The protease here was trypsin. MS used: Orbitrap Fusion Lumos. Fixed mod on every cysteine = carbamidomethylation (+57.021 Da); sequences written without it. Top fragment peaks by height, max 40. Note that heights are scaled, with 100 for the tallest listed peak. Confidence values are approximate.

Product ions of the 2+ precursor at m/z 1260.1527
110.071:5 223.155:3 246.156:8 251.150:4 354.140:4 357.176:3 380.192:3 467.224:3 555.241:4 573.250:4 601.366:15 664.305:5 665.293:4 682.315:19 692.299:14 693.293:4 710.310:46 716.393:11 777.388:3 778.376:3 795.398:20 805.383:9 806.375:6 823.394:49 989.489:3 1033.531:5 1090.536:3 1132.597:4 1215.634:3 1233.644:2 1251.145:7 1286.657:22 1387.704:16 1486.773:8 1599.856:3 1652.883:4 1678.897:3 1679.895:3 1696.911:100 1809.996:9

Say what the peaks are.
110.07 H immonium
223.16 internal-HL-CO
246.16 y2+
251.15 internal-HL
354.14 internal-SEH
357.18 b3+
380.19 internal-EHL
467.22 internal-LSEH
555.24 b5-H2O+
573.25 b5+
601.37 y5+
682.32 a6+
692.30 b6-H2O+
710.31 b6+
716.39 y6+
795.40 a7+
805.38 b7-H2O+
806.38 b7-NH3+
823.39 b7+
989.49 y9+
1033.53 b9+
1090.54 y10+
1132.60 b10+
1215.63 b11-H2O+
1233.64 b11+
1251.15 p-H2O++
1286.66 y12+
1387.70 y13+
1486.77 y14+
1599.86 y15+
1678.90 y16-H2O+
1679.90 y16-NH3+
1696.91 y16+
1810.00 y17+

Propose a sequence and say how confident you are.
ENLSEHLPIVTPVTSADDILEAR, secure

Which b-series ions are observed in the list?
b3, b5, b6, b7, b9, b10 and b11.

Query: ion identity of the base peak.
Peak at m/z 1696.911, assigned y16+: the last 16 residues (PIVTPVTSADDILEAR), charge 1+.

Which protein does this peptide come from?
ATPase (CTM50_04315, A0A2D3NCB9), residues 199 to 221 (not unique: other genes encoding it, 3).